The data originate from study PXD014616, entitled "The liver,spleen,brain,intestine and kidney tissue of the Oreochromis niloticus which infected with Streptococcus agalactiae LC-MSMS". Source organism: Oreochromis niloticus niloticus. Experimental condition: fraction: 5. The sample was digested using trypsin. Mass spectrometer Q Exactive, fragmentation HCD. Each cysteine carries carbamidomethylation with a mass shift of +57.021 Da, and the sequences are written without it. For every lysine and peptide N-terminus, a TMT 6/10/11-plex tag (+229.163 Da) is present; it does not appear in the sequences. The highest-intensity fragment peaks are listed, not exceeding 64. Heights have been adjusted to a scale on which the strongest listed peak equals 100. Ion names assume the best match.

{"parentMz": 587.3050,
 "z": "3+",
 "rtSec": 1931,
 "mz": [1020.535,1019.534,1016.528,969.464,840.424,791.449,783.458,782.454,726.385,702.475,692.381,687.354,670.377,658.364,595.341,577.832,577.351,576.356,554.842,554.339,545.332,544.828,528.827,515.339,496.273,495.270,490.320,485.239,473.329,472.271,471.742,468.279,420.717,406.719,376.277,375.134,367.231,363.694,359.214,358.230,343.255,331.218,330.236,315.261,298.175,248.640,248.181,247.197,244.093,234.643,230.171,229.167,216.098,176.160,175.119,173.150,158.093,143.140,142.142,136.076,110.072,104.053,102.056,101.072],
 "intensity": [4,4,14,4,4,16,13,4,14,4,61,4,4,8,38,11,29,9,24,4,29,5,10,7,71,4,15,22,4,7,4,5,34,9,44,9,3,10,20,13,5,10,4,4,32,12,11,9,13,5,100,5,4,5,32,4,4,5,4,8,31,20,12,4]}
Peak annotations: 376.277 is y1, 490.320 is y2, 577.351 is y3, 692.381 is y4, 791.449 is y5, 359.214 is b1, 496.273 is b2, 248.640 is b2²⁺, 595.341 is b3, 298.175 is b3²⁺, 726.385 is b4, 363.694 is b4²⁺, 840.424 is b5, 420.717 is b5²⁺, 969.464 is b6, 485.239 is b6²⁺, 1016.528 is y7-H2O, 331.218 is a1, 468.279 is a2, 216.098 is internal-NE-CO, 244.093 is internal-NE, 375.134 is internal-MNE, 102.056 is immonium E, 104.053 is immonium M, 110.072 is immonium H, 230.171 is cleaved tag
Potential peptides:
- EHVMNEVDSNK, secure, 99%
Formula: C68[13C]8H124N18[15N]2O25S; Calculated monoisotopic mass: 1758.8976 Da; Precursor mass error: -2.5 ppm; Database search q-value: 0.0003; Species: Oreochromis niloticus; Neutral mass: 1758.893 Da